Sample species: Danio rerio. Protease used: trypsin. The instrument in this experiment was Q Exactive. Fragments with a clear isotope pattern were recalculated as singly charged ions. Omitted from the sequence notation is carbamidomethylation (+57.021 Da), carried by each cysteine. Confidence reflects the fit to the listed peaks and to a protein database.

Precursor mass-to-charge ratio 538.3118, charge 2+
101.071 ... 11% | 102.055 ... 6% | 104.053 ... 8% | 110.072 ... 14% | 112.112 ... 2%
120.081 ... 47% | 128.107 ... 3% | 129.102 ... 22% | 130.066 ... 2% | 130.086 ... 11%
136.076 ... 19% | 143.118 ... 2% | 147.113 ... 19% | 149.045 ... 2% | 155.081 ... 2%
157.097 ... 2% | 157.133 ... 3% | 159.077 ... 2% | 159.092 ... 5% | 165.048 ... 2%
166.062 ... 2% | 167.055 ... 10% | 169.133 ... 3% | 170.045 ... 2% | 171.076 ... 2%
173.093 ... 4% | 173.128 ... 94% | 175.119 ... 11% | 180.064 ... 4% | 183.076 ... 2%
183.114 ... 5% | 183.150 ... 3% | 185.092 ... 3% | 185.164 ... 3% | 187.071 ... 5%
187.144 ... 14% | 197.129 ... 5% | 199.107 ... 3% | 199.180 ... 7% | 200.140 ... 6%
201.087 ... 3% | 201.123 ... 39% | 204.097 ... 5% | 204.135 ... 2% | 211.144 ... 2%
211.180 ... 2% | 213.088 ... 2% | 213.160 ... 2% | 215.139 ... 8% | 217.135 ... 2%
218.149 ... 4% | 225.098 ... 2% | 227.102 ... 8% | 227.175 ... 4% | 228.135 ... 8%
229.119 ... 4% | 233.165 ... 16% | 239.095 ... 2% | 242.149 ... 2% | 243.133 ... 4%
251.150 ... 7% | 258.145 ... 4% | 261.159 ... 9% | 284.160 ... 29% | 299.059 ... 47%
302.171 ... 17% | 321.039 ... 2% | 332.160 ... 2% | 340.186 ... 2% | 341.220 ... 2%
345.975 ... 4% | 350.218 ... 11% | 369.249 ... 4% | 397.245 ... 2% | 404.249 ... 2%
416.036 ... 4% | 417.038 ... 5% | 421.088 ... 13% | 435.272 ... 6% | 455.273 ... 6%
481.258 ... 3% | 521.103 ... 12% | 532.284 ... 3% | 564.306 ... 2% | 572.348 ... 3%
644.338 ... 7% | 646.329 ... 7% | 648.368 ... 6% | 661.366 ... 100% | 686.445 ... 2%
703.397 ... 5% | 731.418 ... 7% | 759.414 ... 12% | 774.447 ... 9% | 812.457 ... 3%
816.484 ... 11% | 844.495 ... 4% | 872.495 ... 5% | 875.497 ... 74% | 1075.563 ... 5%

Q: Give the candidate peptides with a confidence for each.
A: TVTIPELFR
Posterior probability: 95%

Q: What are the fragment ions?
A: {"imm. E": 102.055, "imm. F": 120.081, "a2": 173.128, "y1": 175.119, "b2-H2O": 183.114, "int(IP-CO)": 183.150, "int(TI-CO)": 187.144, "int(TI-H2O)": 197.129, "int(PE-CO)": 199.107, "b2": 201.123, "int(IP)": 211.144, "int(TI)": 215.139, "int(PE)": 227.102, "int(LF-CO)": 233.165, "int(EL)": 243.133, "int(LF)": 261.159, "b3-H2O": 284.160, "b3": 302.171, "int(IPE)": 340.186, "b4-H2O": 397.245, "y3": 435.272, "y5-NH3": 644.338, "y5": 661.366, "y6": 774.447, "y7": 875.497}

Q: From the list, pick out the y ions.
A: y1, y3, y5, y6 and y7.

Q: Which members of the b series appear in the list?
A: b2 and b3.

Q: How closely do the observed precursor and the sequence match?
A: Calculated m/z: 538.3109; error: +1.6 ppm.